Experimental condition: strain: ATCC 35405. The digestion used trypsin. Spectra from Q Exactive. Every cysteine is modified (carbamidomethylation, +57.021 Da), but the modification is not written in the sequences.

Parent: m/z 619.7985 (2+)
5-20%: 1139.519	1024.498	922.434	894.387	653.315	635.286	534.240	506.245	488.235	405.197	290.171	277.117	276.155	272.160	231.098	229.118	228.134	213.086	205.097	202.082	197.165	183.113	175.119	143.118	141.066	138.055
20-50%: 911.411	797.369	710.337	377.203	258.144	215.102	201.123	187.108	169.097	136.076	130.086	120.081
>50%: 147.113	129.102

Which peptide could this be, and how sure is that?
* VDLNSGFETEK (prob. 99%)

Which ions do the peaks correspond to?
Imm-F: 120.081
y1-H2O+: 129.102
y1-NH3+: 130.086
y1+: 147.113
a2+: 187.108
int(DL-CO): 201.123
int(NS): 202.082
int(GF): 205.097
int(ET-H2O): 213.086
b2+: 215.102
int(LN): 228.134
int(DL): 229.118
int(ET): 231.098
y2-H2O+: 258.144
y2+: 276.155
int(FE): 277.117
y3+: 377.203
y4-H2O+: 488.235
y4+: 506.245
y5+: 653.315
y6+: 710.337
y7+: 797.369
y8-NH3+: 894.387
y8+: 911.411
y9+: 1024.498
y10+: 1139.519

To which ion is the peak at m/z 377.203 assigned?
That peak, m/z 377.203, is y3+: the last 3 residues (TEK), charge 1+.

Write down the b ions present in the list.
b2.

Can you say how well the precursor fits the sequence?
The calculated value is m/z 619.7986, and the resulting error is -0.2 ppm.